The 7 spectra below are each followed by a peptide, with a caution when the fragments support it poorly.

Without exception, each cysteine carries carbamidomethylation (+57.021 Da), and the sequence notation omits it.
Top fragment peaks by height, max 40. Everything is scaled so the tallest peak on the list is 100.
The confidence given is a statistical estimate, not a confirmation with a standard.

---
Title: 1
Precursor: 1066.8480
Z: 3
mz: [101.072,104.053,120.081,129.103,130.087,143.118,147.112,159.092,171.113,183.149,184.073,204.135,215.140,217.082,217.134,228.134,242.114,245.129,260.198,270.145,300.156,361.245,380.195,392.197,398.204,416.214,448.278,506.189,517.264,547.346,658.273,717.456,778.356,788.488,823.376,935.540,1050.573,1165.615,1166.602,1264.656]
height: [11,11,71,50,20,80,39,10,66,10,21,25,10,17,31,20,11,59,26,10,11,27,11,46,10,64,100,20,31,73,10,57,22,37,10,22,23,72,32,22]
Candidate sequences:
  GLEPFFMTATMGTTDTCAVDDFAGIVSTLK selected as M+2 (confidence 90%)
Assignments: 448.278 -> y4, 143.118 -> a2, 547.346 -> y5, 1165.615 -> y11, 120.081 -> immonium F, 171.113 -> b2, 245.129 -> internal PF, 717.456 -> y7, 129.103 -> y1-H2O, 392.197 -> internal PFF, 147.112 -> y1, 788.488 -> y8, 217.134 -> internal PF-CO, 361.245 -> y3, 260.198 -> y2, 1050.573 -> y10, 935.540 -> y9, 1264.656 -> y12, 130.087 -> y1-NH3, 217.082 -> internal TD, 104.053 -> immonium M, 300.156 -> b3, 215.140 -> internal TL

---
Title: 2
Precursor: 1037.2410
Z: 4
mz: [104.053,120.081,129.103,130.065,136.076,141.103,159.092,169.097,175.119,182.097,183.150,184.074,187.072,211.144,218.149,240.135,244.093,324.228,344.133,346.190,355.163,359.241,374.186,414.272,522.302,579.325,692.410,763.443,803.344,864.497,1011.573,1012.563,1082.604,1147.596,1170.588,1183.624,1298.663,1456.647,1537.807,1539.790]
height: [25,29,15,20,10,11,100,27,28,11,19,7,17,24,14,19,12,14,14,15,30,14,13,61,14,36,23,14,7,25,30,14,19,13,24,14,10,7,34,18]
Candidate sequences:
  GEMTEMATPSFSHPAGSIDSAMAWLPAADTAFTALGYAIR selected as M+3 (confidence 90%)
Assignments: 159.092 -> immonium W, 579.325 -> y5, 1537.807 -> y15, 355.163 -> internal PAAD, 1011.573 -> y9, 120.081 -> immonium F, 175.119 -> y1, 169.097 -> internal PA, 104.053 -> immonium M, 864.497 -> y8, 211.144 -> internal LP, 692.410 -> y6, 1082.604 -> y10, 240.135 -> internal PAA, 183.150 -> internal LP-CO, 187.072 -> b2, 522.302 -> y4, 359.241 -> y3, 763.443 -> y7, 141.103 -> internal PA-CO, 1298.663 -> y12, 136.076 -> immonium Y

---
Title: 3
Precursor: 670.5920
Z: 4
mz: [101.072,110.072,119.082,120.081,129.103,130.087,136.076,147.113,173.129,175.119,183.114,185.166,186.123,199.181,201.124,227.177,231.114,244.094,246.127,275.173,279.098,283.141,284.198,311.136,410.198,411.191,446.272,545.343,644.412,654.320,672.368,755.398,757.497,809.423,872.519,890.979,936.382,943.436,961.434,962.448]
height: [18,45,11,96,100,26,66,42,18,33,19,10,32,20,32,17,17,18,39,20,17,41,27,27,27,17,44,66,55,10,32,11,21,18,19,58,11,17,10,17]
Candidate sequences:
  YDTTHGNFKGTIEVDGADLVVNGKK selected as M+1 (confidence 90%)
Assignments: 129.103 -> y1-H2O, 120.081 -> immonium F, 545.343 -> y5, 136.076 -> immonium Y, 644.412 -> y6, 110.072 -> immonium H, 446.272 -> y4, 147.113 -> y1, 186.123 -> internal KG, 672.368 -> y13^2, 130.087 -> y1-NH3, 757.497 -> y7, 872.519 -> y8, 244.094 -> internal DGA, 279.098 -> b2, 936.382 -> b8, 961.434 -> b18^2

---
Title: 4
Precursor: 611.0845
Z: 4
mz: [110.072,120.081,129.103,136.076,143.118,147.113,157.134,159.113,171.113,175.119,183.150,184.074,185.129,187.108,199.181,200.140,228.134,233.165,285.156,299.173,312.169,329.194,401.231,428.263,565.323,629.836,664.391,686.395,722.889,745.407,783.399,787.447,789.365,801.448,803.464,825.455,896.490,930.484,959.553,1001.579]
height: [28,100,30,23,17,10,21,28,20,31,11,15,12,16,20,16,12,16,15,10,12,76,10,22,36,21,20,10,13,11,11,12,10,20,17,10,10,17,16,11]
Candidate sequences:
  VANLAAENIVSVGASLEHVHVPGR selected as M+2 (confidence 99%)
Assignments: 329.194 -> y3, 565.323 -> y5, 175.119 -> y1, 110.072 -> immonium H, 159.113 -> internal VS-CO, 428.263 -> y4, 629.836 -> y12^2, 157.134 -> internal LA-CO, 664.391 -> y6, 801.448 -> y7, 171.113 -> b2, 143.118 -> a2, 930.484 -> y8, 200.140 -> internal NL-CO, 187.108 -> internal VS, 285.156 -> b3, 722.889 -> y14^2, 228.134 -> internal NL, 312.169 -> y3-NH3, 185.129 -> internal LA, 783.399 -> b8, 299.173 -> internal ANL, 896.490 -> b9, 401.231 -> y7^2

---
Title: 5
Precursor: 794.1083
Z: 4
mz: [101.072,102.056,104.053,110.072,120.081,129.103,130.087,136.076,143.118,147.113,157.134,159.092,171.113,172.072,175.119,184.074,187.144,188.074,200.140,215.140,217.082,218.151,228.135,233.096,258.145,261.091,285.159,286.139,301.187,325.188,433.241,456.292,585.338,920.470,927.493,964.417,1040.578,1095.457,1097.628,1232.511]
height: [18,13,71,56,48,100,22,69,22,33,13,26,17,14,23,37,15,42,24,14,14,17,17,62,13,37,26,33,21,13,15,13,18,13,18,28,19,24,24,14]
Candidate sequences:
  MEDGIIKDGLTDVYNEFHMGNCAENTAK selected as M+1 (confidence 85%)
Assignments: 129.103 -> y1-H2O, 104.053 -> immonium M, 136.076 -> immonium Y, 233.096 -> a2, 110.072 -> immonium H, 120.081 -> immonium F, 261.091 -> b2, 147.113 -> y1, 286.139 -> internal DGI, 964.417 -> y9, 200.140 -> y2-H2O, 1095.457 -> y10, 143.118 -> internal GI-CO, 130.087 -> y1-NH3, 301.187 -> y3-H2O, 171.113 -> internal GI, 218.151 -> y2, 433.241 -> y4, 187.144 -> internal LT-CO, 1232.511 -> y11, 217.082 -> internal TD, 172.072 -> internal GN, 215.140 -> internal LT, 102.056 -> immonium E

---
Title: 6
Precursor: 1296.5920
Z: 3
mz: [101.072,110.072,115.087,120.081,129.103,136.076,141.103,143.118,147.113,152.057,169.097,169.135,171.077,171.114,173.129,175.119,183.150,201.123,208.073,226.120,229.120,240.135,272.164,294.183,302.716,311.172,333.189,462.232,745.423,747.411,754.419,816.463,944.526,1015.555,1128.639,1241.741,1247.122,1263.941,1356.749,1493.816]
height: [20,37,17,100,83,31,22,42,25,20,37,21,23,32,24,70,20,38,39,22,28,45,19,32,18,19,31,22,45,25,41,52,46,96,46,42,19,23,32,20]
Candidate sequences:
  GLTSSGSTSES(ph)KFDQDEIDAEEHDLLAQAGLLESAR selected as M+1 (confidence 15%)
  GLTSSGS(ph)TSESKFDQDEIDAEEHDLLAQAGLLESAR selected as M+1 (confidence 15%)
  GLTSSGSTS(ph)ESKFDQDEIDAEEHDLLAQAGLLESAR selected as M+1 (confidence 15%)
  GLTSS(ph)GSTSESKFDQDEIDAEEHDLLAQAGLLESAR selected as M+1 (confidence 15%)
Too few site-determining ions to place the modification firmly.
Assignments for the first candidate: 120.081 -> immonium F, 1015.555 -> y10, 175.119 -> y1, 816.463 -> y8, 1128.639 -> y11, 944.526 -> y9, 745.423 -> y7, 1241.741 -> y12, 143.118 -> a2, 201.123 -> internal ID-CO, 110.072 -> immonium H, 171.114 -> b2, 1356.749 -> y13, 333.189 -> y3, 229.120 -> internal ID, 747.411 -> y14^2, 462.232 -> y4, 1493.816 -> y14, 101.072 -> immonium Q, 272.164 -> b3

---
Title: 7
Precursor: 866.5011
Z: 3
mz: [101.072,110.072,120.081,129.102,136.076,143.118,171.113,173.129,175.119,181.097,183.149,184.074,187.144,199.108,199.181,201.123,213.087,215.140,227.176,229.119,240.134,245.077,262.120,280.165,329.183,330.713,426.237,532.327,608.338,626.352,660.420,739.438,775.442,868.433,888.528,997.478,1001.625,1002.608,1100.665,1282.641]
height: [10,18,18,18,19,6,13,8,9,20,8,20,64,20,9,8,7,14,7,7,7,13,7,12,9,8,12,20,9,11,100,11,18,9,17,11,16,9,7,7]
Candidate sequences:
  TLPTVQSLILDEADVLLDPIFRK selected as M+1 (confidence 90%)
Assignments: 660.420 -> y5, 187.144 -> a2, 199.108 -> internal PT, 181.097 -> internal PT-H2O, 129.102 -> y1-H2O, 775.442 -> y6, 120.081 -> immonium F, 888.528 -> y7, 1001.625 -> y8, 215.140 -> b2, 171.113 -> internal PT-CO, 245.077 -> internal DE, 426.237 -> internal PTVQ, 626.352 -> internal PTVQSL, 101.072 -> immonium Q, 329.183 -> internal TVQ, 199.181 -> internal LI-CO, 330.713 -> y5^2, 201.123 -> internal TV, 173.129 -> internal TV-CO, 229.119 -> internal LD, 227.176 -> internal LI, 213.087 -> internal DP, 1100.665 -> y9

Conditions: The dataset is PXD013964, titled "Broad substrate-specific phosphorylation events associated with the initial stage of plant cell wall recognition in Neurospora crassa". The analysed material came from Neurospora crassa. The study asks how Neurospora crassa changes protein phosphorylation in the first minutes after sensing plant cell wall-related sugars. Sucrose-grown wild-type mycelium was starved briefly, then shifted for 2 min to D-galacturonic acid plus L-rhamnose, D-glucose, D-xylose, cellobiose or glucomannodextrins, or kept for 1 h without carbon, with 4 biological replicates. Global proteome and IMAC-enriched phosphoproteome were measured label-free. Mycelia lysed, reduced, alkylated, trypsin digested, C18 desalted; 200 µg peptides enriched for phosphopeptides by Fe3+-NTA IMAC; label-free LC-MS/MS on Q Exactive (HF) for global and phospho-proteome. Protease used: trypsin.